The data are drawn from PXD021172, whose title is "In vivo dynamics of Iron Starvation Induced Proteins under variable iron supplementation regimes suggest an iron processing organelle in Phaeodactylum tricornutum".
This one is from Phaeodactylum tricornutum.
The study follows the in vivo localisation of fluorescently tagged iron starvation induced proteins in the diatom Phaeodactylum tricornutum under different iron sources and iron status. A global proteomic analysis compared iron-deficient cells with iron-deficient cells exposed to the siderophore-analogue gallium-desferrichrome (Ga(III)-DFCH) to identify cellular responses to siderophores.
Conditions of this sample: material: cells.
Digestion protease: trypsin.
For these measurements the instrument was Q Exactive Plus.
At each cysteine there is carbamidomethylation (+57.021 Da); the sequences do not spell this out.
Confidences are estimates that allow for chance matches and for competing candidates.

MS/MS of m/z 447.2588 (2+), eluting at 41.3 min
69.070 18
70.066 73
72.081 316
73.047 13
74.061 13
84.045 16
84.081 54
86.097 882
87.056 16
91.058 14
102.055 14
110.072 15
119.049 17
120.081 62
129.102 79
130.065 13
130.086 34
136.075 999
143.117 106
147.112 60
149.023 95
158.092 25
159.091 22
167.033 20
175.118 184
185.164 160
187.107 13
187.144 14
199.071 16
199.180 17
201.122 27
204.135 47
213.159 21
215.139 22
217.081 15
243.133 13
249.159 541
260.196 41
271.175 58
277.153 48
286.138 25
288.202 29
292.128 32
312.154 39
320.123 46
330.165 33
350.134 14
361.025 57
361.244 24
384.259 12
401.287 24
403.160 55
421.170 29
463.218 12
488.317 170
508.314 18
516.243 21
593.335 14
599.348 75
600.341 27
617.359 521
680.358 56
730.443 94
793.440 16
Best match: YIESLLR
Posterior probability: 99%
Theoretical neutral mass: 892.5018 Da
Precursor error: +1.4 ppm
Matched intensity: 68%
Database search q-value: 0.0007
From protein: Translation initiation factor IF2/IF5 domain-containing protein (PTTT1_LOCUS12413, A0A8J9S1U7)
Organism: Phaeodactylum tricornutum
Neutral mass: 892.503 Da
Order not fixed by the main ion series: none
Assignments:
- y1+, 175.118
- y2+, 288.202
- y3+, 401.287
- y4+, 488.317
- y5+, 617.359
- y6+, 730.443
- b2+, 277.153
- y1-NH3+, 158.092
- y2-NH3+, 271.175
- y3-NH3+, 384.259
- y5-H2O+, 599.348
- a2+, 249.159
- internal ES-H2O, 199.071
- internal SL, 201.122
- internal IE-CO, 215.139
- internal ES, 217.081
- internal IE, 243.133
- internal IES-H2O, 312.154
- internal IES, 330.165
- immonium E-H2O, 84.045
- immonium L/I, 86.097
- immonium E, 102.055
- immonium Y, 136.075